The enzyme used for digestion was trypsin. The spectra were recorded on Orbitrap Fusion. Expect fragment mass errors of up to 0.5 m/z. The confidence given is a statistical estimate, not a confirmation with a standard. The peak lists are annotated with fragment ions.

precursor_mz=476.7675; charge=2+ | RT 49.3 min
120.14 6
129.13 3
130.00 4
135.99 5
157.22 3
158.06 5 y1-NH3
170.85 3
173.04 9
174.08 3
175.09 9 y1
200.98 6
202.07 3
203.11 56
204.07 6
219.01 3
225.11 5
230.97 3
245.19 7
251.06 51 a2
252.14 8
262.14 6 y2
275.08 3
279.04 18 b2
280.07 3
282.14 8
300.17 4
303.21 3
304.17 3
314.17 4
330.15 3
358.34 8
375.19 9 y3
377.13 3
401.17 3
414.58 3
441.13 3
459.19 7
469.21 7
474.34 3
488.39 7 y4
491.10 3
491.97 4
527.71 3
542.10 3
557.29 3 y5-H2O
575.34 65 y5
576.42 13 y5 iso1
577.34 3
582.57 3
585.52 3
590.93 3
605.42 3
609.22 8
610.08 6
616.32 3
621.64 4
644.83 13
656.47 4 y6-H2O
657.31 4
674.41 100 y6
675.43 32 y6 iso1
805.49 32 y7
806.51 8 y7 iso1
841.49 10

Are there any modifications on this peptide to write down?
None.

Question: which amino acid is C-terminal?
R (arginine).

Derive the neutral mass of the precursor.
A neutral mass of 951.520 Da follows from (m/z − 1.00728) × 2.

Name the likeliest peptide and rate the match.
- FMVSLLSR	0.99

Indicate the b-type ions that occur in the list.
b2.

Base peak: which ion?
The m/z 674.41 peak is y6, meaning the last 6 residues (VSLLSR), charge 1+.

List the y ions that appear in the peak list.
y1, y2, y3, y4, y5, y6 and y7.

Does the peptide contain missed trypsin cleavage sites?
No missed sites.